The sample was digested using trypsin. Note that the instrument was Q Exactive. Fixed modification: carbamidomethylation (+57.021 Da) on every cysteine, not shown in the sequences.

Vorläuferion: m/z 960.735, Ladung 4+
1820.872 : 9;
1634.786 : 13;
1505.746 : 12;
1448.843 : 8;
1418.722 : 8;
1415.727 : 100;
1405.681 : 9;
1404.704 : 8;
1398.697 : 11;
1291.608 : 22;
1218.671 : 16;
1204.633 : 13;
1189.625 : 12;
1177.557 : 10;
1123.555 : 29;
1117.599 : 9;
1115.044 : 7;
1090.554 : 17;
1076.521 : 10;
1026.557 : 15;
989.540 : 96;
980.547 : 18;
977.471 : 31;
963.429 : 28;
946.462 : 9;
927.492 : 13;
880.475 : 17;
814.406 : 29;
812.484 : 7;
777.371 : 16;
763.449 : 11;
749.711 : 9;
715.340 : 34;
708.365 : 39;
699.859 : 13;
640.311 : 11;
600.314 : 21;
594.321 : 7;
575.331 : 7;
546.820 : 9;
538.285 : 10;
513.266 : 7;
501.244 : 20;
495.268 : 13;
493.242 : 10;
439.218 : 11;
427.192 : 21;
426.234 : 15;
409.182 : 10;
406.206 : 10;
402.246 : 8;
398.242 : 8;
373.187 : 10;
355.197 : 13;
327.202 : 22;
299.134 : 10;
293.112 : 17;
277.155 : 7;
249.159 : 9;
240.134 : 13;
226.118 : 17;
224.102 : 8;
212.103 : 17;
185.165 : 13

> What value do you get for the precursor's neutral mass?
From (m/z − 1.00728) × 4 we get 3838.911 Da.

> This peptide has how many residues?
Its length is 35 residues.

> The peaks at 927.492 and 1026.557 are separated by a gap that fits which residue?
The spacing comes out at 99.065. That corresponds to valine (V), residue mass 99.068.

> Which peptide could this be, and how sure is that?
LVPQFQVDVYIYEPSGIASVETLNTLGEHFSGMAK
Assignment confidence: 99%

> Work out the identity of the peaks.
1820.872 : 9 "y17";
1634.786 : 13 "y15";
1505.746 : 12 "y14";
1448.843 : 8 "unassigned";
1418.722 : 8 "unassigned";
1415.727 : 100 "unassigned";
1405.681 : 9 "unassigned";
1404.704 : 8 "y13";
1398.697 : 11 "y26-H2O(2+)";
1291.608 : 22 "y12";
1218.671 : 16 "unassigned";
1204.633 : 13 "unassigned";
1189.625 : 12 "b10";
1177.557 : 10 "y11";
1123.555 : 29 "y22(2+)";
1117.599 : 9 "unassigned";
1115.044 : 7 "y22-NH3(2+)";
1090.554 : 17 "unassigned";
1076.521 : 10 "y10";
1026.557 : 15 "b9";
989.540 : 96 "unassigned";
980.547 : 18 "unassigned";
977.471 : 31 "unassigned";
963.429 : 28 "y9";
946.462 : 9 "y18(2+)";
927.492 : 13 "b8";
880.475 : 17 "unassigned";
814.406 : 29 "unassigned";
812.484 : 7 "unassigned";
777.371 : 16 "y7";
763.449 : 11 "unassigned";
749.711 : 9 "unassigned";
715.340 : 34 "internal PQFQVD";
708.365 : 39 "unassigned";
699.859 : 13 "unassigned";
640.311 : 11 "y6";
600.314 : 21 "internal PQFQV";
594.321 : 7 "unassigned";
575.331 : 7 "unassigned";
546.820 : 9 "unassigned";
538.285 : 10 "unassigned";
513.266 : 7 "internal PSGIAS";
501.244 : 20 "internal PQFQ";
495.268 : 13 "unassigned";
493.242 : 10 "y5";
439.218 : 11 "unassigned";
427.192 : 21 "unassigned";
426.234 : 15 "internal PSGIA";
409.182 : 10 "unassigned";
406.206 : 10 "y4";
402.246 : 8 "unassigned";
398.242 : 8 "unassigned";
373.187 : 10 "internal PQF";
355.197 : 13 "internal PSGI";
327.202 : 22 "unassigned";
299.134 : 10 "unassigned";
293.112 : 17 "unassigned";
277.155 : 7 "unassigned";
249.159 : 9 "unassigned";
240.134 : 13 "unassigned";
226.118 : 17 "unassigned";
224.102 : 8 "unassigned";
212.103 : 17 "unassigned";
185.165 : 13 "a2"

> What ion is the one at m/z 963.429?
That's y9 at m/z 963.429, in other words the last 9 residues (GEHFSGMAK), charge 1+.

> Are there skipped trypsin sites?
None were missed.

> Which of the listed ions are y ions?
y4, y5, y6, y7, y9, y10, y11, y12, y13, y14, y15, y17, y18 and y22.